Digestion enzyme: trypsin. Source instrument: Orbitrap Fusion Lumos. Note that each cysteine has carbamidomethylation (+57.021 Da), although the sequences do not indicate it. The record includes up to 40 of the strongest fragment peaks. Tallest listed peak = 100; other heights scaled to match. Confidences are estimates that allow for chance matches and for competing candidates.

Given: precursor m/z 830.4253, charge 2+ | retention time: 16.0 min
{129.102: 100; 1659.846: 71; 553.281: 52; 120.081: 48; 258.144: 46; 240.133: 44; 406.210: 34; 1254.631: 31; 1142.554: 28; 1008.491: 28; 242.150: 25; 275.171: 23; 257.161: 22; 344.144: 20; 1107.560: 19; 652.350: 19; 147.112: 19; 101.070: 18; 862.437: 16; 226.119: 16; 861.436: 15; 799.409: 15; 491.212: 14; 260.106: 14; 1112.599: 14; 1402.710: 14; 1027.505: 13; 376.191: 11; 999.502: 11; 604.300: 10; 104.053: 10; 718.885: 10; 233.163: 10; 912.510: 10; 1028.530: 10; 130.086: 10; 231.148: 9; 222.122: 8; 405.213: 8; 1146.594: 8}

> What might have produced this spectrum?
KEFLDDLFVFMQK
Confidence in the match: very strong

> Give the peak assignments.
147.112 -> y1 +K | 275.171 -> y2 +Q | 406.210 -> y3 +M | 553.281 -> y4 +F | 652.350 -> y5 +V | 799.409 -> y6 +F | 912.510 -> y7 +L | 1142.554 -> y9 +DD | 1402.710 -> y11 +FL | 258.144 -> b2 +KE | 405.213 -> b3 +F | 861.436 -> b7 | 1008.491 -> b8 +F | 1107.560 -> b9 +V | 1254.631 -> b10 +F | 129.102 -> y1-18 | 130.086 -> y1-17 | 257.161 -> y2-18 | 240.133 -> b2-18 | 1659.846 -> precursor | 260.106 -> internal-MQ | 344.144 -> internal-LDD | 491.212 -> internal-FLDD | 101.070 -> Imm-Q | 104.053 -> Imm-M | 120.081 -> Imm-F | 862.437 -> b7 13C

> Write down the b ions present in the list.
b2, b3, b7, b8, b9 and b10.

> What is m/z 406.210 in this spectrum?
The ion y3 gives the peak at m/z 406.210; it corresponds to the last 3 residues (MQK), charge 1+.

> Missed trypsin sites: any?
The chain stayed uncut after K1, which makes 1.